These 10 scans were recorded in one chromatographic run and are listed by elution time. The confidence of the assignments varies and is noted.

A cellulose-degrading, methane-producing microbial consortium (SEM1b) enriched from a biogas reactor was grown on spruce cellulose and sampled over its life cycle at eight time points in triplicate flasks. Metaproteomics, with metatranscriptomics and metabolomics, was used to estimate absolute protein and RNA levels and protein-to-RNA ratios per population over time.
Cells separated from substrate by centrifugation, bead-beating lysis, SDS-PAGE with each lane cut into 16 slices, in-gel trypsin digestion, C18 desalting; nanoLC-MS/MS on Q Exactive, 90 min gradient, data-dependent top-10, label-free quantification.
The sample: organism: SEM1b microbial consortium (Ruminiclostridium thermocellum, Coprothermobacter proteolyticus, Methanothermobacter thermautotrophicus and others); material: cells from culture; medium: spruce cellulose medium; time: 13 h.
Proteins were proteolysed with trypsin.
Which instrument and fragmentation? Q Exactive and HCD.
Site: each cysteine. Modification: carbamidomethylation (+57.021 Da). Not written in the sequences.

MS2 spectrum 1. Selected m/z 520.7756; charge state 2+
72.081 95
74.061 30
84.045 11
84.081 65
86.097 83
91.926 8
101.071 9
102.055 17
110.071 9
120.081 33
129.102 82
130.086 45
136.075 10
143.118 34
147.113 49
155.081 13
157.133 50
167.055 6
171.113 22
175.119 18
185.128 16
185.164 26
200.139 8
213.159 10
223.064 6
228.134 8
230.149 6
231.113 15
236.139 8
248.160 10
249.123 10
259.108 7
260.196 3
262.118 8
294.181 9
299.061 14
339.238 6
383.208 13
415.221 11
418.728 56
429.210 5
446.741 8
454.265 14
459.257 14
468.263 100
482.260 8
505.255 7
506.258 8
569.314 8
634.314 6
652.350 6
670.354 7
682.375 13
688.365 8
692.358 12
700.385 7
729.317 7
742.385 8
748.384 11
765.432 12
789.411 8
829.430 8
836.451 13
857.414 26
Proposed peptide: unassigned
Observed mass: 1039.537 Da

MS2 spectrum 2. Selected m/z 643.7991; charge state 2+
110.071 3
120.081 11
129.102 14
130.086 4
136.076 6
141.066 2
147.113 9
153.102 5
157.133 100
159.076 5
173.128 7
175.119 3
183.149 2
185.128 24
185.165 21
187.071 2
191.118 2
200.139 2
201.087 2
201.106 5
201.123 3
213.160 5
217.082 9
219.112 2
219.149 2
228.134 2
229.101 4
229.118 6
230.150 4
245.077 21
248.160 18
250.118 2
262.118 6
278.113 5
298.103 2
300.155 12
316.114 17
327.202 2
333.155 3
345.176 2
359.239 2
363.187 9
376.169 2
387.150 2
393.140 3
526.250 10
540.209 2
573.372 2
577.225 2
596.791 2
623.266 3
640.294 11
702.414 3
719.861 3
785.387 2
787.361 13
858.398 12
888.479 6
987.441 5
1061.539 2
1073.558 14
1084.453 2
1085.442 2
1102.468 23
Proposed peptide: LDAEM[+15.9949]M[+15.9949]KSTTK - 0.55
Observed mass: 1285.584 Da
Explained peaks:
  129.10 y1-H2O
  130.09 y1-NH3
  147.11 y1
  201.12 a2
  229.12 b2
  230.15 y2-H2O
  248.16 y2
  300.16 b3
  787.36 b7-CH4SO
  858.40 y7
  987.44 y8
Likely co-fragmented peptide: LVGGAGEETIIAR (2+, m/z 643.36): y1 175.12, b2 213.16, b4 327.20, y3 359.24, y5 573.37, y6 702.41, y8 888.48, y11 1073.56

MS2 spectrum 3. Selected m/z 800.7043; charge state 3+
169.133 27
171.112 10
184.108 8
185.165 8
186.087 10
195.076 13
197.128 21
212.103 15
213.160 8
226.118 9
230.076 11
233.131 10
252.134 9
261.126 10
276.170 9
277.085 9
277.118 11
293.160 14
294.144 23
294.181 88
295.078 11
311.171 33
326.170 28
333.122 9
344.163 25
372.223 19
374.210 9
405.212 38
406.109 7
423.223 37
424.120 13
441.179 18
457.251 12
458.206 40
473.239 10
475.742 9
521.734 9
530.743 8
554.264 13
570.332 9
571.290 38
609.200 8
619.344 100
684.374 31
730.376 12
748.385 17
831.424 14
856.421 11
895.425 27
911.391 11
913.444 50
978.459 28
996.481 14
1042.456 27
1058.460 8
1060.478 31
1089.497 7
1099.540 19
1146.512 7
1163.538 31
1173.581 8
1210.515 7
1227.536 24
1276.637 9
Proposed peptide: unidentified
Observed mass: 2399.091 Da

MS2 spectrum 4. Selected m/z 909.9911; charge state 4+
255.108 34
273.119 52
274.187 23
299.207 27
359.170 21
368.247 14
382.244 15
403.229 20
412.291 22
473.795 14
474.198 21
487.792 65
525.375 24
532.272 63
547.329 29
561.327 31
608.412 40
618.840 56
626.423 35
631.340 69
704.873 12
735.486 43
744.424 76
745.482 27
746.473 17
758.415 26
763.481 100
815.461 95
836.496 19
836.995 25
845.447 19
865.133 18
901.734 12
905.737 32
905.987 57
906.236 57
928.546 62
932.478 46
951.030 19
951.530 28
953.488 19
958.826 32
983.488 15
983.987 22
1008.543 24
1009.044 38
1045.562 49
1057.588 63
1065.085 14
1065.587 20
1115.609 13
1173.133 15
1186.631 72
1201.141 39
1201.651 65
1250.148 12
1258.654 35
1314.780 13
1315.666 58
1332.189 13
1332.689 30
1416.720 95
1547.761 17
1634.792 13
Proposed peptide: unidentified
Observed mass: 3635.935 Da

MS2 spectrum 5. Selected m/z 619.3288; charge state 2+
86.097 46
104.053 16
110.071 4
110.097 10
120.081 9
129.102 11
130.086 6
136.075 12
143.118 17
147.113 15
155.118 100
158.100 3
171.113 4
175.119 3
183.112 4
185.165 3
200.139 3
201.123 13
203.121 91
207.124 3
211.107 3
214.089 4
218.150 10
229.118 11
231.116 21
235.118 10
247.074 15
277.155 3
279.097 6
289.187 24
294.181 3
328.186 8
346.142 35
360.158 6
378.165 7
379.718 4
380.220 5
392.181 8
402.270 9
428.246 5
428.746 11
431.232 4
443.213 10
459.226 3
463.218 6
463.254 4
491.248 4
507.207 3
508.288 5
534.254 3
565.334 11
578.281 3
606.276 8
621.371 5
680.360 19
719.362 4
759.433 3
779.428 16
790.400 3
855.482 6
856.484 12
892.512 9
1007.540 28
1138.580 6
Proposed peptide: [+42.0106]-M[+15.9949]GVLLENLYK - 0.45
Observed mass: 1236.643 Da
Explained peaks:
  86.10 immonium L/I
  104.05 immonium M
  129.10 y1-H2O
  130.09 y1-NH3
  136.08 immonium Y
  147.11 y1
  247.07 b2
  346.14 b3
  431.23 a4
  459.23 b4
  779.43 y6
  892.51 y7

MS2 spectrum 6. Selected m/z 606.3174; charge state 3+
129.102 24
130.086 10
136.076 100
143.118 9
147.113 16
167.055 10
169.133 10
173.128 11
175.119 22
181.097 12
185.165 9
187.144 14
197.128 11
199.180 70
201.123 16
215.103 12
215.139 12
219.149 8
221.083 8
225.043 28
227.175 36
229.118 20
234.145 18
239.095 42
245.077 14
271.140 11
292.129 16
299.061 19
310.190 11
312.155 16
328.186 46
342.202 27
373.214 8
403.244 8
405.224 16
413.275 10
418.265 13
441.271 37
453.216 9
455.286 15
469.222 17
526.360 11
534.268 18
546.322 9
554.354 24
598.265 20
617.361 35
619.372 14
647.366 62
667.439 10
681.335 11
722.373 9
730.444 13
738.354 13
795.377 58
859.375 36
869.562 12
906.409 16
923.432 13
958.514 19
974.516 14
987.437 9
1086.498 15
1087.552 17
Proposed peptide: LIVDLIYQGGFEFM[+15.9949]R - 0.98
Precursor mass error: +4.1 ppm
Observed mass: 1815.930 Da
Order taken from the database: V3-D4, G9-F11, F13-M14
Explained peaks:
  136.08 immonium Y
  175.12 y1
  199.18 a2
  227.18 b2
  328.19 internal IVD
  342.20 internal DLI
  405.22 y3-CH4SO
  413.28 a4
  441.27 b4
  469.22 y3
  526.36 a5
  534.27 y4-CH4SO
  554.35 b5
  598.27 y4
  667.44 b6
  681.34 y5-CH4SO
  738.35 y6-CH4SO
  795.38 y7-CH4SO
  859.38 y7
  923.43 y8-CH4SO
  987.44 y8
  1086.50 y9-CH4SO

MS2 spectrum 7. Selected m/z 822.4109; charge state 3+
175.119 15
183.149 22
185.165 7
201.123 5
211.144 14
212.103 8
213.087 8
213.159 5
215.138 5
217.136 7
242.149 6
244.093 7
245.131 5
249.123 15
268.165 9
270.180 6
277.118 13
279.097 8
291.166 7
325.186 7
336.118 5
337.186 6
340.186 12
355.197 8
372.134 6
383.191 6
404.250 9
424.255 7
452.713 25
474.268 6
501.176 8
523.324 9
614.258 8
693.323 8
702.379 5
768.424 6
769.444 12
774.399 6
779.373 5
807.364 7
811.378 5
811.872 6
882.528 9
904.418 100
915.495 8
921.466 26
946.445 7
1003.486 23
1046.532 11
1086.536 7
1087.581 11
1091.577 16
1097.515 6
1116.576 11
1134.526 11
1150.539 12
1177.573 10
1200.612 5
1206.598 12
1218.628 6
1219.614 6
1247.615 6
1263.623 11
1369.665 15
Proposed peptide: unidentified
Observed mass: 2464.211 Da
A peptide near this m/z would explain some peaks: FEYDGIFEEILDR (2+, m/z 823.40): y1 175.12, b2 277.12, y6 774.40, y7 921.47, y9 1091.58, y10 1206.60, y11 1369.67

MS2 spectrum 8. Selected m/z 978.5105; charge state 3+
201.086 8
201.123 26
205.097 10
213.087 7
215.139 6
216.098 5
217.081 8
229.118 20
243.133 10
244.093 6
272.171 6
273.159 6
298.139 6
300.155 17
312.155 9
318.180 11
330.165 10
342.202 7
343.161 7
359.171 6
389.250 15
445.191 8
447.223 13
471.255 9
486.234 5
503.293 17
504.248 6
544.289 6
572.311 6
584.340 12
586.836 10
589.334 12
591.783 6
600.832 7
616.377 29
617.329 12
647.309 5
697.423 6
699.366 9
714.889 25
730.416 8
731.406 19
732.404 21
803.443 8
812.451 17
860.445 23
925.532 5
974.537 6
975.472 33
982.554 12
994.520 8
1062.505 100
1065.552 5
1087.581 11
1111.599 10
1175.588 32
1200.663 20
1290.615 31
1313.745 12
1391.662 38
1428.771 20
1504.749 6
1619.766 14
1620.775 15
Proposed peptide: unidentified
Observed mass: 2932.510 Da

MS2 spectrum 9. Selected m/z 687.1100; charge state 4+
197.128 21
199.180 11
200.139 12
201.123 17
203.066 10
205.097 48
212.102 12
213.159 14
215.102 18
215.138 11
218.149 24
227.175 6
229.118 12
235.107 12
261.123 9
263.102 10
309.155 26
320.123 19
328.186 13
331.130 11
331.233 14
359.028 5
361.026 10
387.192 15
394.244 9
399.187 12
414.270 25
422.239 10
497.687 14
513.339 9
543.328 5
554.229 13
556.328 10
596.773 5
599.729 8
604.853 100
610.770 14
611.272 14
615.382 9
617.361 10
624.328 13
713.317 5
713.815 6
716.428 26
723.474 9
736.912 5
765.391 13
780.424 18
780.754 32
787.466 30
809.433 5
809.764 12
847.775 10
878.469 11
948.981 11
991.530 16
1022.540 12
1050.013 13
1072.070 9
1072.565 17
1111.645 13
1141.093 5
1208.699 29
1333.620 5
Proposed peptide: not identified
Observed mass: 2744.411 Da

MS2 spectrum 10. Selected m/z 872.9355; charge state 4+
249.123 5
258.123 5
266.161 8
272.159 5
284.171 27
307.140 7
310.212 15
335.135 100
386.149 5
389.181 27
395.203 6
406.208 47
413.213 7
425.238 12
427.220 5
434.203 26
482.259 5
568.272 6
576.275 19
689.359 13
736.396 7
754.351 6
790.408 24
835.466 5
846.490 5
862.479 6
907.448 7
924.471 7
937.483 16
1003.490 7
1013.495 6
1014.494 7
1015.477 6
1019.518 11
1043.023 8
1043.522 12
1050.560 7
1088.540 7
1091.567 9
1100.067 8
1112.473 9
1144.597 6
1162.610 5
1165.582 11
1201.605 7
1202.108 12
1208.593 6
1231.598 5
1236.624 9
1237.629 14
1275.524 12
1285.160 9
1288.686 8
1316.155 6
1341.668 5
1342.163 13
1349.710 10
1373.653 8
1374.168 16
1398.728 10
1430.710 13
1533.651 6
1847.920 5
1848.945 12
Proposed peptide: unassigned
Observed mass: 3487.713 Da